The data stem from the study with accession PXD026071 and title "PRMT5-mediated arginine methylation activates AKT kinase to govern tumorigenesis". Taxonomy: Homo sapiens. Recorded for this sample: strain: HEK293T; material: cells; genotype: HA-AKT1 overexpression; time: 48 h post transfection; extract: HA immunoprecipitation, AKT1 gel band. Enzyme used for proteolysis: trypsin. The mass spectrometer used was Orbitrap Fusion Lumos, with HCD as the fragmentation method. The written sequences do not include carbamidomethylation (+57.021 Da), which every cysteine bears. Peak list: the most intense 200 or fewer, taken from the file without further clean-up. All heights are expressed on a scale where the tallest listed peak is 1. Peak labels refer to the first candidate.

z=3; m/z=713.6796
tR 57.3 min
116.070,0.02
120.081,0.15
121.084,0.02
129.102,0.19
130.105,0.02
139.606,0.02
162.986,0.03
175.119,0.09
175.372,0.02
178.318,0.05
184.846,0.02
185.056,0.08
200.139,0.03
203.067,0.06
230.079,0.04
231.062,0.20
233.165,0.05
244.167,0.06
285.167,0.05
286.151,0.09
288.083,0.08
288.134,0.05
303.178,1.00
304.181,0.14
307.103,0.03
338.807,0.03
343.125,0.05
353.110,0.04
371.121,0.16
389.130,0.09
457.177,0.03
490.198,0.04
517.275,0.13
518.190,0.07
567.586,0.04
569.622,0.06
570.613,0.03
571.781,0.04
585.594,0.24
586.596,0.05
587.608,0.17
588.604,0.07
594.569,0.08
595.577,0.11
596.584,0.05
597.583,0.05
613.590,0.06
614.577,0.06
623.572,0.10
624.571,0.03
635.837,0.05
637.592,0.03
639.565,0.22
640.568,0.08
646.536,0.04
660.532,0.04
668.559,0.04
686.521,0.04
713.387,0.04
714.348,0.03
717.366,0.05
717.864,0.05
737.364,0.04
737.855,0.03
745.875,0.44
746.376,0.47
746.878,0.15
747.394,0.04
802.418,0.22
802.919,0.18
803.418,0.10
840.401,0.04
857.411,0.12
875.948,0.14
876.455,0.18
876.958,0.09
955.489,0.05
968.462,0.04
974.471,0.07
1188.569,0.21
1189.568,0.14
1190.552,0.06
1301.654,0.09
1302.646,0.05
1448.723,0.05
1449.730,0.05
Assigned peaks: 175.119 = y1 +R, 303.178 = y2 +Q, 517.275 = y4 +VD, 857.411 = y7 +PQD, 571.781 = y9^2 +ER, 635.837 = y10^2 +K, 717.366 = y11^2 +Y, 745.875 = y12^2 +G, 802.418 = y13^2 +I, 875.948 = y14^2 +F, 231.062 = b2 +N(deam)D, 288.083 = b3 +G, 389.130 = b4 +T, 285.167 = y2-H2O, 286.151 = y2-NH3, 737.364 = y12-NH3^2, 371.121 = b4-H2O, 518.190 = b5-H2O, 203.067 = a2, 120.081 = imm F, 121.084 = imm F iso1, 304.181 = y2 iso1, 717.864 = y11^2 iso1, 746.376 = y12^2 iso1, 746.878 = y12^2 iso2, 802.919 = y13^2 iso1, 803.418 = y13^2 iso2, 876.455 = y14^2 iso1, 876.958 = y14^2 iso2
Call: N(deam)DGTFIGYKERPQDVDQR
Assignment confidence: confident, 98%
Mods: deamidation on N1 | Monoisotopic mass: 2138.0029 Da | Matched intensity: 57% | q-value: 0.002 | From protein: RAC-alpha serine/threonine-protein kinase (AKT1, P31749) | Organism: Homo sapiens | Residues whose order the peaks leave open: N1-D2, E10-R11, P12-D14, V15-D16